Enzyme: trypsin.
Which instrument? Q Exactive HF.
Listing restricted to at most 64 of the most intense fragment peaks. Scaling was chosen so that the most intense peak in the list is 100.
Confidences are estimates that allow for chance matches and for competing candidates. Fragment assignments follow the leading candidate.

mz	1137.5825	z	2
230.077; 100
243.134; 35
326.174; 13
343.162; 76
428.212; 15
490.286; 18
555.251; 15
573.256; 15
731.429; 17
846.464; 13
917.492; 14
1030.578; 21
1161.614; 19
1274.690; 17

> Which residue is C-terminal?
Lysine, symbol K.

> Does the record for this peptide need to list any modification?
No reportable modification.

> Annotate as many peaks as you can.
  490.286 y4+
  731.429 y6+
  846.464 y7+
  917.492 y8+
  1030.578 y9+
  1161.614 y10+
  1274.690 y11+
  230.077 b2+
  343.162 b3+
  573.256 b5+
  243.134 int(LE)
  428.212 int(INAE)

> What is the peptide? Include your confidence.
NDLETINAELMLADLQTLEK
Match confidence: 99%
Could also be: none in contention

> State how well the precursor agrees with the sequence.
Calc. m/z 1137.5803, error +1.9 ppm.

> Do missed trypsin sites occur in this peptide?
Missed sites: 0.